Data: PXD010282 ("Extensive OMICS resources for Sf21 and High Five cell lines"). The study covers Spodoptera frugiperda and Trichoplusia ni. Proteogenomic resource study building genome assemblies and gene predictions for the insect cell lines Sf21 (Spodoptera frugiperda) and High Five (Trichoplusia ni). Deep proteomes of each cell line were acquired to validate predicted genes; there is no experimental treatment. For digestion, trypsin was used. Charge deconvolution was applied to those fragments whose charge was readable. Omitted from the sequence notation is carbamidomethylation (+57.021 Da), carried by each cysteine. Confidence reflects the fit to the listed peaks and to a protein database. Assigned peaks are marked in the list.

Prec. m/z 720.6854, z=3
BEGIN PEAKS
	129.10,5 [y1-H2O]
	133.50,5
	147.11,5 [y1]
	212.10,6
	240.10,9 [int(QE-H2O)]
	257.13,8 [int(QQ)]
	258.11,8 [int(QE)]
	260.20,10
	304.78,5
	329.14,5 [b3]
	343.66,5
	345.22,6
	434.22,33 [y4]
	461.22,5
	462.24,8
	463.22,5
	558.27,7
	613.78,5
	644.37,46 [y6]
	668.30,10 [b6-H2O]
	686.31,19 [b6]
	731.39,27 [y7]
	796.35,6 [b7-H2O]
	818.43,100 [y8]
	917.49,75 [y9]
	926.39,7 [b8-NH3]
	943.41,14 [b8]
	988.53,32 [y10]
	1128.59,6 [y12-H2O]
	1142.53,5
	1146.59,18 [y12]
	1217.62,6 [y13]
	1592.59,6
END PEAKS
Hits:
1. QAETQQQEAGTAVSSPITGEK (0.98)
Precursor mass error: +0.1 ppm
Organism: Trichoplusia ni